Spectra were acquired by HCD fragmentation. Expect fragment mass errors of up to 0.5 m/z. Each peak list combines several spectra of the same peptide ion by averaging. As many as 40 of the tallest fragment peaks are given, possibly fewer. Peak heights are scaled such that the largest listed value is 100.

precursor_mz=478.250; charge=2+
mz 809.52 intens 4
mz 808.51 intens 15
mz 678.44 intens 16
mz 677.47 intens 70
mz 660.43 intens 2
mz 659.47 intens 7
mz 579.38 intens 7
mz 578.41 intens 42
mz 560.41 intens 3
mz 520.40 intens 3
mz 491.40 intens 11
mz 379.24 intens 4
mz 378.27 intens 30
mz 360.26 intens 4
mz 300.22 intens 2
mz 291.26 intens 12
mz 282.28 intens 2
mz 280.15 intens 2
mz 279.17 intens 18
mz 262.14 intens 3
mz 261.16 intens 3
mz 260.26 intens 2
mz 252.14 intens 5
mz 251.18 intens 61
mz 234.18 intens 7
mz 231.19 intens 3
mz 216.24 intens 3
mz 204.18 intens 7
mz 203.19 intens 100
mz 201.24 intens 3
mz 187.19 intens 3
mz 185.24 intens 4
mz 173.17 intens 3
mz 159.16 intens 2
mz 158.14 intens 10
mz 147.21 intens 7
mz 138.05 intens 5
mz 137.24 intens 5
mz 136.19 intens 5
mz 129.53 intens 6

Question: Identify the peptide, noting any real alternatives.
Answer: FMVSISGSK, probability 99%

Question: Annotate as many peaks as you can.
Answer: 147.21 y1, 216.24 y2-H2O, 234.18 y2, 251.18 a2, 261.16 b2-H2O, 279.17 b2, 291.26 y3, 378.27 y4 or b3, 491.40 y5, 578.41 y6, 579.38 y6 isotope, 659.47 y7-H2O, 677.47 y7, 678.44 y7 isotope, 808.51 y8, 809.52 b8

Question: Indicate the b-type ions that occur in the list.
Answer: b2 and b8.

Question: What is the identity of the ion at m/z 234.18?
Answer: The peak at m/z 234.18 comes from y2, that is, the last 2 residues (SK), charge 1+.

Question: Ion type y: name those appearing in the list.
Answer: y1, y2, y3, y5, y6, y7 and y8.